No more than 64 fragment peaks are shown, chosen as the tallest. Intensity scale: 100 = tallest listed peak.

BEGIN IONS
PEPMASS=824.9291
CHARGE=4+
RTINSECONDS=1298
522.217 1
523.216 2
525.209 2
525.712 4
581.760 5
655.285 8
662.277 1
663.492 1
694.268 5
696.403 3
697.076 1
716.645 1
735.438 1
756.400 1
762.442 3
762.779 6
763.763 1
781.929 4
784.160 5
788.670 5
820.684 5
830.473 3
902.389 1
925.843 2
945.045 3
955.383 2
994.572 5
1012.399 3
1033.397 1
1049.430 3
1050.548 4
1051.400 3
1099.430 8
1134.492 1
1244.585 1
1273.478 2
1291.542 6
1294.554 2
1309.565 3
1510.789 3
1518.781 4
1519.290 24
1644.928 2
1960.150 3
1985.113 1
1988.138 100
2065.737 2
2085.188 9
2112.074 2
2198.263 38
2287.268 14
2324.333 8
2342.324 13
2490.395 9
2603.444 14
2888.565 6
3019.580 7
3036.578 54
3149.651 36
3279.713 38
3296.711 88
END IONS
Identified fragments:
- 522.217: y4
- 694.268: y6
- 762.442: b21^3
- 762.779: b21^3 13C
- 820.684: prec-NH3^4
- 830.473: b23^3
- 925.843: b26^3
- 945.045: b17^2
- 955.383: y8
- 994.572: b18^2
- 1012.399: y9
- 1050.548: b29^3
- 1099.430: y10
- 1291.542: y12-H2O
- 1309.565: y12
- 1518.781: b28^2
- 1644.928: b15
- 1960.150: a18
- 1988.138: b18
- 2085.188: b19
- 2198.263: b20
- 2324.333: b22-H2O
- 2342.324: b22
- 2603.444: b24
- 3019.580: b28-NH3
- 3036.578: b28
- 3149.651: b29
- 3296.711: prec
Possible peptides:
1. (+42.01)-VSGFIKKIGYNPKAVPFVPISGFNGDNM(+15.99)LE (25%)
Neutral mass: 3295.687 Da

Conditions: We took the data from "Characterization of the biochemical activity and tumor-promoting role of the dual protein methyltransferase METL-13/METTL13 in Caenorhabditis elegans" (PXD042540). This one is from Caenorhabditis elegans. The proteins underwent Glu-C digestion.